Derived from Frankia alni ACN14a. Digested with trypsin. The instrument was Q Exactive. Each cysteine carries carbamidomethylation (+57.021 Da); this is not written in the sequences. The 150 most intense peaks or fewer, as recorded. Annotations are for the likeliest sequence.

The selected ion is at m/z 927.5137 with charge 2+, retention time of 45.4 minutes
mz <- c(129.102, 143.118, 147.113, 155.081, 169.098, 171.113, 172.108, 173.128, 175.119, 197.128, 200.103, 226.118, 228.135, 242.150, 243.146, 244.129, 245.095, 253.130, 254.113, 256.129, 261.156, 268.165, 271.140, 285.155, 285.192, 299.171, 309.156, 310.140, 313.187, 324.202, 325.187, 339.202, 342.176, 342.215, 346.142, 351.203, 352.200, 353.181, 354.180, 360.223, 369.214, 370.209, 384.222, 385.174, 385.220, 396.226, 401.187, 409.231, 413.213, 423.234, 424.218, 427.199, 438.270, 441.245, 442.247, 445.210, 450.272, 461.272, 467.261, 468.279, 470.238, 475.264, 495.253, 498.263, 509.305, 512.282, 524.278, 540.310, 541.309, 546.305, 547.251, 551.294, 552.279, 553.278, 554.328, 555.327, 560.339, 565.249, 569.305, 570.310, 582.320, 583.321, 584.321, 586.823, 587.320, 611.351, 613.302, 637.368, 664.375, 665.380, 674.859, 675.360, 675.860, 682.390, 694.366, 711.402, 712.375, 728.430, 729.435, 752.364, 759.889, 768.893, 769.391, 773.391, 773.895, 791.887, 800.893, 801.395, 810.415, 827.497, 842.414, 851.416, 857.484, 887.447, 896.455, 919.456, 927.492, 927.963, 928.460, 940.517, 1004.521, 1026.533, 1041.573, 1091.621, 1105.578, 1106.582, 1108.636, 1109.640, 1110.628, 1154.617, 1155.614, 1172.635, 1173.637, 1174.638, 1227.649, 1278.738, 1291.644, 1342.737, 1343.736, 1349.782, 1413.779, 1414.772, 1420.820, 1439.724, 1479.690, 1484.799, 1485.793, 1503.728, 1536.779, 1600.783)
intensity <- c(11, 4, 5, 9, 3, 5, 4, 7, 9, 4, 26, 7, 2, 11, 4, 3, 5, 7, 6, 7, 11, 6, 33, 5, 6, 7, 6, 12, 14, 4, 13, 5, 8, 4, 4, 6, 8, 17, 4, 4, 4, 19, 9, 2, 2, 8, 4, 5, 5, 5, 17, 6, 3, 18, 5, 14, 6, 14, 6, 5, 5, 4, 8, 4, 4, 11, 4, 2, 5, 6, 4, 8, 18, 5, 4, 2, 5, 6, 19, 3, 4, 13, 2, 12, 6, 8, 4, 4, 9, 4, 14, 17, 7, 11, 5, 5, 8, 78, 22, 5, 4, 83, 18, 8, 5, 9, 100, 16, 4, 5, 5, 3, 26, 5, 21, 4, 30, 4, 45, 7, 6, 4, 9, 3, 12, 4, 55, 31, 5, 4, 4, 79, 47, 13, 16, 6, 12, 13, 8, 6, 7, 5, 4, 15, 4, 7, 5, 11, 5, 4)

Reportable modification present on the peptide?
Yes. Modification(s): oxidation on M10.

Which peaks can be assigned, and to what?
147.113: y1, 261.156: y2, 360.223: y3, 461.272: y4, 560.339: y5, 728.430: y7, 827.497: y8, 1172.635: y11, 586.823: y11 2+, 1342.737: y13, 1413.779: y14, 1484.799: y15, 200.103: b2, 271.140: b3, 370.209: b4, 441.245: b5, 512.282: b6, 569.305: b7, 682.390: b8, 129.102: y1-H2O, 244.129: y2-NH3, 342.215: y3-H2O, 711.402: y7-NH3, 1108.636: y11-CH4SO, 1154.617: y11-H2O, 1155.614: y11-NH3, 1278.738: y13-CH4SO, 1349.782: y14-CH4SO, 1420.820: y15-CH4SO, 253.130: b3-H2O, 254.113: b3-NH3, 352.200: b4-H2O, 353.181: b4-NH3, 423.234: b5-H2O, 424.218: b5-NH3, 495.253: b6-NH3, 551.294: b7-H2O, 552.279: b7-NH3, 664.375: b8-H2O, 172.108: a2, 243.146: a3, 541.309: a7, 242.150: internal AAV, 268.165: internal GIP, 299.171: internal VAAG, 313.187: internal AAVA, 339.202: internal AGIP, 346.142: internal PM(ox)T, 369.214: internal TVPA, 445.210: internal PM(ox)TV, 468.279: internal PAVTV, 613.302: internal PM(ox)TVPA, 442.247: b5 M+1, 553.278: b7-NH3 M+1, 570.310: b7 M+1, 587.320: y11 2+ M+1, 665.380: b8-H2O M+1, 729.435: y7 M+1, 1109.640: y11-CH4SO M+1, 1173.637: y11 M+1, 1174.638: y11 M+2, 1343.736: y13 M+1, 1414.772: y14 M+1, 1485.793: y15 M+1

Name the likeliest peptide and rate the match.
QAAVAAGIPM(ox)TVPAVTVNK
Confidence in the match: high
Another precursor seems to contribute: PGTPPDWTM(ox)PTLAGGSVR (2+, m/z 928.46): 155.081: b2, 175.119: y1, 256.129: b3, 475.264: y5, 857.484: y9, 1004.521: y10, 1291.644: y12, 1503.728: y14, 1600.783: y15